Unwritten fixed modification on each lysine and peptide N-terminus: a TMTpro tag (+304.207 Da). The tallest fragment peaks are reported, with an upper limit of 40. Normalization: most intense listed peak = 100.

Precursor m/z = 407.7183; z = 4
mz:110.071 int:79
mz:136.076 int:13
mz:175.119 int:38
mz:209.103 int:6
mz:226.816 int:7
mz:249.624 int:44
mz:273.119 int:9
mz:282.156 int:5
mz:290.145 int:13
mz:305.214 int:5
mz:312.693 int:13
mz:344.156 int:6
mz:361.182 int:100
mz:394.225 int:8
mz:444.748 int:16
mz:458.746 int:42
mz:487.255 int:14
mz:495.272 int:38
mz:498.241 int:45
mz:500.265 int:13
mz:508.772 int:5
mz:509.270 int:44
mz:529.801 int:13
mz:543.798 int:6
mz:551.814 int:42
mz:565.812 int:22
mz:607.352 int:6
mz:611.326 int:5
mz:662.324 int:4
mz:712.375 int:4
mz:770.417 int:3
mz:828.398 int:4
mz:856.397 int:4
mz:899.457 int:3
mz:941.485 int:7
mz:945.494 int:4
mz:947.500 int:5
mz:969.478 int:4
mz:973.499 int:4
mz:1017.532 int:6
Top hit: YRYETLHADR, almost certain, 99%
Molecular formula: C66[13C]7H111N19[15N]2O21
Monoisotopic mass: 1626.8439 Da
Precursor error: +0.1 ppm
Intensity explained: 74%
Backbone bonds with an ion: 8 of 9
Precursor neutral mass: 1626.844 Da
Order taken from the database: Y1-R2
Annotated peaks:
- 175.119: y1
- 290.145: y2
- 361.182: y3
- 498.241: y4
- 249.624: y4^2+
- 611.326: y5
- 712.375: y6
- 312.693: b2^2+
- 394.225: b3^2+
- 458.746: b4^2+
- 1017.532: b5
- 509.270: b5^2+
- 565.812: b6^2+
- 273.119: y2-NH3
- 344.156: y3-NH3
- 607.352: b2-NH3
- 770.417: b3-NH3
- 899.457: b4-NH3
- 500.265: b5-H2O^2+
- 209.103: internal HA
- 110.071: immonium H
- 136.076: immonium Y
- 305.214: tag ion

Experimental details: The peptides result from digestion with trypsin. Which instrument? Orbitrap Fusion Lumos.